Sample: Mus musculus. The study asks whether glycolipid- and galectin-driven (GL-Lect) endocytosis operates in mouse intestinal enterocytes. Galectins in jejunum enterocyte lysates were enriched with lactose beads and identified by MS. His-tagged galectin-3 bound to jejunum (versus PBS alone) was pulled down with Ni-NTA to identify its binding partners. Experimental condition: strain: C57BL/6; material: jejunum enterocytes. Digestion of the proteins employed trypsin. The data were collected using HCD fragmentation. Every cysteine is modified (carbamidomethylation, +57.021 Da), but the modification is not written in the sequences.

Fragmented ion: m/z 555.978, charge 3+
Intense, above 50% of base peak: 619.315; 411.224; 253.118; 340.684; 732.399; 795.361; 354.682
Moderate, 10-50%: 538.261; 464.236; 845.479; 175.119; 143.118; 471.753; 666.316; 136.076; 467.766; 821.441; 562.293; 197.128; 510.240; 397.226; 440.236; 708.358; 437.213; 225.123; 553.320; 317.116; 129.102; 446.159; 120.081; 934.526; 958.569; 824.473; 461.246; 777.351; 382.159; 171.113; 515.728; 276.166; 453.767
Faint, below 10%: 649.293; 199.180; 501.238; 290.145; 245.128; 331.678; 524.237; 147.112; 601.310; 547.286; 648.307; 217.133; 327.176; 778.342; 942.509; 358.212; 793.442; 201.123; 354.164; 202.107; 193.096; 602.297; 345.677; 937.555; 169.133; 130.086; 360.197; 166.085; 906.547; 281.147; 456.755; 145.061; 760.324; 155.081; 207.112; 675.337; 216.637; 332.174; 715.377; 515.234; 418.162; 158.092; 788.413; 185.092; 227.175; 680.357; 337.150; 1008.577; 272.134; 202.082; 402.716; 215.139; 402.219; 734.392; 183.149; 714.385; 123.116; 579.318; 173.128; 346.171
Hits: {"(+42.01)-QRHPFLLLGTTANR": "probable, 85%"}
Modifications: acetylation on the N-terminus | Chemical formula: C74H120N24O20 | Cleavages seen: 11 of 13 | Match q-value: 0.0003 | Protein: Mannose-1-phosphate guanylyltransferase regulatory subunit alpha (Gmppa, Q922H4) | Taxon: Mus musculus
Labelled peaks:
  120.081 immonium F
  143.118 internal LG-CO
  158.092 y1-NH3
  171.113 internal LG
  175.119 y1
  199.180 internal LL-CO
  217.133 internal PF-CO
  227.175 internal LL
  245.128 internal PF
  272.134 y2-NH3
  281.147 b4^2
  327.176 b2
  345.677 b5-H2O^2
  346.171 b5-NH3^2
  354.682 b5^2
  358.212 internal PFL
  360.197 y3
  402.219 b6-H2O^2
  411.224 b6^2
  461.246 y4
  464.236 b3
  467.766 b7^2
  553.320 y10^2
  562.293 y5
  601.310 y6-H2O
  619.315 y6
  680.357 a5
  708.358 b5
  714.385 y7-H2O
  715.377 y7-NH3
  732.399 y7
  793.442 a6
  821.441 b6
  845.479 y8
  934.526 b7
  958.569 y9